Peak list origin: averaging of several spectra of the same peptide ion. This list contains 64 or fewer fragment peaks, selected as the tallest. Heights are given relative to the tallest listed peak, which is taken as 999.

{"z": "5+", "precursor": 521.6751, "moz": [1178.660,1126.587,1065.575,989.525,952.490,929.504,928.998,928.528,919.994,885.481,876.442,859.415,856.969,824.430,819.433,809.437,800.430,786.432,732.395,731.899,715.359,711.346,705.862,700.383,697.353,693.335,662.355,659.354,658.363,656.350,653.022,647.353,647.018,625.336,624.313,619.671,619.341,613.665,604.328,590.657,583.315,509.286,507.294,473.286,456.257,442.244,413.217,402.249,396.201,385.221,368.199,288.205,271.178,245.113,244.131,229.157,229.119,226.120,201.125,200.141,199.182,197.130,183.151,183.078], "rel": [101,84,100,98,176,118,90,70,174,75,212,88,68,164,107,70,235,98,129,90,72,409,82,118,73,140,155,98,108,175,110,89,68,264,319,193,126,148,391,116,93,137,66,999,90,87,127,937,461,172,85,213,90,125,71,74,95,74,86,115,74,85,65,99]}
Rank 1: E(pyro)AGRLDSLQLLHFH(ox)LGSQMANIR
Match confidence: 0.70
Alternative assignments: E(pyro)AGRLDSLQLLHFHLGSQM(ox)ANIR [0.15]; E(pyro)AGRLDSLQLLH(ox)FHLGSQMANIR [0.15]
Positional isomers that this scan does not fully resolve.
From protein: Biosynthetic arginine decarboxylase (speA, P21170)
Ions assigned for the first candidate: y4 at 473.286; y3 at 402.249; b4 at 396.201; b7 at 711.346; y5 at 604.328; b6 at 624.313; y2 at 288.205; y8 at 876.442; b9 at 952.490; y3-NH3 at 385.221; b8 at 824.430; b7-H2O at 693.335; b5 at 509.286; b13 2+ isotope at 732.395; b12 2+ at 658.363; b11 at 1178.660; b10 at 1065.575; b2 at 183.078; y9 at 989.525; internal-LD at 229.119; y2-NH3 at 271.178; b13 2+ at 731.899; y4-NH3 at 456.257; y8-NH3 at 859.415; internal-GRLD at 442.244; internal-SL at 201.125; y6-NH3 at 715.359

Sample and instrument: This sample is of Escherichia coli origin. Fragmentation was done with HCD.